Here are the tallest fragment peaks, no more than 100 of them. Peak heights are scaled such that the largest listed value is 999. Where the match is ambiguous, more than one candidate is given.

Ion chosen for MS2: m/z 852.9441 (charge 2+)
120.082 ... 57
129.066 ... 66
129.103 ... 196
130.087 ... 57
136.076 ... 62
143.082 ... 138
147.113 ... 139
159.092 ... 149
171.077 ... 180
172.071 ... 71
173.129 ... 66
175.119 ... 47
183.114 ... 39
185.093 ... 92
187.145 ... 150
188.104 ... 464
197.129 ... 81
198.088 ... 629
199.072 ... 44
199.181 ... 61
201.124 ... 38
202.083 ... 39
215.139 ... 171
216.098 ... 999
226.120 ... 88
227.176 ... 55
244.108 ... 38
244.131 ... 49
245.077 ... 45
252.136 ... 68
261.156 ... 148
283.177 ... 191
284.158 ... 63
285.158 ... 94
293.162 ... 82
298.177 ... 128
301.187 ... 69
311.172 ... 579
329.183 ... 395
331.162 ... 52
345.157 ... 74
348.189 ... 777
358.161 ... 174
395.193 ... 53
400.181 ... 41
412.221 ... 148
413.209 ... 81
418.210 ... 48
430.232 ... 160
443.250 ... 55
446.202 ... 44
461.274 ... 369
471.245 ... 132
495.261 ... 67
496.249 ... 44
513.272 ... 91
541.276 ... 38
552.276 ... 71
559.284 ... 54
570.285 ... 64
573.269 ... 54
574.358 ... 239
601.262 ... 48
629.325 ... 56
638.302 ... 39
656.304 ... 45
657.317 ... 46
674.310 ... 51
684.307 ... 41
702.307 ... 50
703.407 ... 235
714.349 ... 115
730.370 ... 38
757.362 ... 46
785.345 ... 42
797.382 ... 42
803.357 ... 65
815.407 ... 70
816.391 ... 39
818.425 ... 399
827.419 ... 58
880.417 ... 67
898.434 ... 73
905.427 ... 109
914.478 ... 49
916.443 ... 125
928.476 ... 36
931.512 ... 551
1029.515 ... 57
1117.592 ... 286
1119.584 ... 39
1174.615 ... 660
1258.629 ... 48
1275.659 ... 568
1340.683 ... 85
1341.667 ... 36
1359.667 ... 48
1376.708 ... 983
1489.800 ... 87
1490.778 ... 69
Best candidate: NTITTGWLDELISNK
Certainty: 99%
Modified residues: none
Molecular formula: C75H121N19O26
Theoretical neutral mass: 1703.8730 Da
Error: +0.4 ppm
Share of listed intensity explained: 77%
Species: Sordaria macrospora
Peptide ends: one end was not made by the enzyme
Order taken from the database: N1-T2
Identified fragments: {"y1-H2O": 129.103, "y1-NH3": 130.087, "y1": 147.113, "imm(W)": 159.092, "int. IS-CO": 173.129, "int. IS-H2O": 183.114, "int. TI-CO": 187.145, "a2": 188.104, "int. TI-H2O": 197.129, "b2-H2O": 198.088, "b2-NH3": 199.072, "int. LI-CO": 199.181, "int. IS": 201.124, "int. SN": 202.083, "int. TI": 215.139, "b2": 216.098, "int. LI": 227.176, "int. GW": 244.108, "y2-NH3": 244.131, "int. DE": 245.077, "y2": 261.156, "a3": 301.187, "b3-H2O": 311.172, "b3": 329.183, "y3-NH3": 331.162, "int. TGW": 345.157, "y3": 348.189, "int. LDE": 358.161, "b4-H2O": 412.221, "b4-NH3": 413.209, "b4": 430.232, "int. ELIS": 443.250, "int. TTGW": 446.202, "y4": 461.274, "int. LDEL": 471.245, "b5-H2O": 513.272, "b6-H2O": 570.285, "y5": 574.358, "y11-H2O++": 629.325, "y6": 703.407, "y7": 818.425, "y8-NH3": 914.478, "y8": 931.512, "y9": 1117.592, "y10": 1174.615, "y11-NH3": 1258.629, "y11": 1275.659, "b12-NH3": 1340.683, "y12": 1376.708, "y13": 1489.800}

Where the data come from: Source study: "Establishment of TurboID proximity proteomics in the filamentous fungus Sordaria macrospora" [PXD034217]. Sample from Sordaria macrospora. Digestion enzyme: trypsin. Acquisition was done on Q Exactive HF. The software merged each recognised isotope cluster into one peak at charge 1.